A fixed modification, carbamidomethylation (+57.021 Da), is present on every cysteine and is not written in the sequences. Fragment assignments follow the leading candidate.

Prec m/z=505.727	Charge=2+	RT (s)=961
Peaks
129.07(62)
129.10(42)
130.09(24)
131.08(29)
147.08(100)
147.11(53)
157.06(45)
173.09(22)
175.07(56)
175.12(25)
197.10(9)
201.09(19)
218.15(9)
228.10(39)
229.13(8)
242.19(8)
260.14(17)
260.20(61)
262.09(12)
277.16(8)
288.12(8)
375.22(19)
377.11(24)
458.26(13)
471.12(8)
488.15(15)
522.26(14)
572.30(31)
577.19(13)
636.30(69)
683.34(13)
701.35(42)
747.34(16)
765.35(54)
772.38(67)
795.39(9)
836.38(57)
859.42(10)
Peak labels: 147.11 y1 +K | 260.20 y2 +L | 375.22 y3 +D | 522.26 y4 +M[Oxidation] | 636.30 y5 +N | 765.35 y6 +E | 836.38 y7 +A | 175.07 b2 +SS | 129.10 y1-H2O | 130.09 y1-NH3 | 242.19 y2-H2O | 458.26 y4-CH4SO | 572.30 y5-CH4SO | 701.35 y6-CH4SO | 747.34 y6-H2O | 772.38 y7-CH4SO | 859.42 y8-CH4SO | 157.06 b2-H2O | 228.10 b3-H2O | 147.08 a2 | 173.09 int(AE-CO) | 201.09 int(AE) | 262.09 int(NM[Oxidation]) | 288.12 int(SAE) | 377.11 int(NM[Oxidation]D)
Match: SSAENM[Oxidation]DLK
Posterior probability: 99%
Backbone bonds with an ion: 7 of 8 | From protein: Reticulon-4 (RTN4, Q9NQC3) | Protein positions: 202-210 | Species: Homo sapiens

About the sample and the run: The specimen is from Homo sapiens. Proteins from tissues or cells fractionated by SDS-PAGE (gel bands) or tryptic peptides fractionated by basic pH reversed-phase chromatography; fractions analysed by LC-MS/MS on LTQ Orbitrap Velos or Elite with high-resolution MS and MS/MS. The proteins had been digested by trypsin. The data were collected using HCD fragmentation.